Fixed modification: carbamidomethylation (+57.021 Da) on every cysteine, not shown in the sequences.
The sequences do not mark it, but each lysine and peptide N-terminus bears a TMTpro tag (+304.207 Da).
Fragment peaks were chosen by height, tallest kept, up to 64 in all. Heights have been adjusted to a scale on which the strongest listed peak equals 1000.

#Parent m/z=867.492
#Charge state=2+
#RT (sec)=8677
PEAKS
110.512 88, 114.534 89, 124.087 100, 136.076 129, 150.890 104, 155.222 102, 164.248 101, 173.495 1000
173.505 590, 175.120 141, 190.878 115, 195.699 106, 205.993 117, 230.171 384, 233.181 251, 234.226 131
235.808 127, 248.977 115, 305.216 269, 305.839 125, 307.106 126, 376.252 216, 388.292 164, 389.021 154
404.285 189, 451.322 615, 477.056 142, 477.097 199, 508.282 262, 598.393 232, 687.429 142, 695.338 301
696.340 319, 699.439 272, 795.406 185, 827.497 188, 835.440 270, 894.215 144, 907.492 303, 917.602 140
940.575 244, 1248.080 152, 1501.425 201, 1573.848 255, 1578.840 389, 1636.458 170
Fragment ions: whole tag at 305.22, y1 at 451.32, y2 at 598.39, b3 at 695.34, y3 at 699.44, y4 at 827.50, b5 at 907.49, y5 at 940.58
Candidate: TCEVLQTFK (0.99)
Modifications: only the fixed ones
Chemical formula: C65[13C]14H130N14[15N]4O22S
Stretches of unproven order: T1-E3

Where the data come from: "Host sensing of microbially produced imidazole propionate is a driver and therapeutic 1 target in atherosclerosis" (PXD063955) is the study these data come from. This one is from Mus musculus. The digest was prepared with trypsin. Spectra were acquired by HCD fragmentation; the instrument was Orbitrap Fusion.